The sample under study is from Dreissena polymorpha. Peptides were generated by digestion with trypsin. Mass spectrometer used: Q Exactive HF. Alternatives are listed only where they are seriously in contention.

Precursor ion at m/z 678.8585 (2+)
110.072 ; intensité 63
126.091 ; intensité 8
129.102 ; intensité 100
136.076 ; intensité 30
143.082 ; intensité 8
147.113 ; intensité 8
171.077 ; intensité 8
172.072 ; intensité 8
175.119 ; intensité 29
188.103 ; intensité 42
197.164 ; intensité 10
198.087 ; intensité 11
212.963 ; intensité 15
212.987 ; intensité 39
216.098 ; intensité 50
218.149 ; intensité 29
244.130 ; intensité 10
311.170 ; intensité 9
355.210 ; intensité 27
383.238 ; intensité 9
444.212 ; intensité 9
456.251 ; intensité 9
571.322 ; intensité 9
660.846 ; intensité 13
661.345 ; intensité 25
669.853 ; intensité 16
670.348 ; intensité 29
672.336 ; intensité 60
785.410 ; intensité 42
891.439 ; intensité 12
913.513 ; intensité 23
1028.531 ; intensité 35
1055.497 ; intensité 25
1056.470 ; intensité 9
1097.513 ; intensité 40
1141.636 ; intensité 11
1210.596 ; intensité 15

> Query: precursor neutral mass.
1355.702 Da, found by subtracting 1.00728 from the m/z and multiplying the difference by 2.

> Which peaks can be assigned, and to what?
imm H 110.07, y1-H2O 129.10, y1 147.11, a2 188.10, b2-H2O 198.09, b2 216.10, y2 218.15, int. DK 244.13, b3-H2O 311.17, y3 355.21, b4 444.21, y4 456.25, y10²⁺ 571.32, precursor-H2O²⁺ 669.85, precursor-NH3²⁺ 670.35, y6 672.34, y7 785.41, y8 913.51, y9 1028.53, y10 1141.64, b11 1210.60

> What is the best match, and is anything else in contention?
- NTLDKISETHAK, 0.99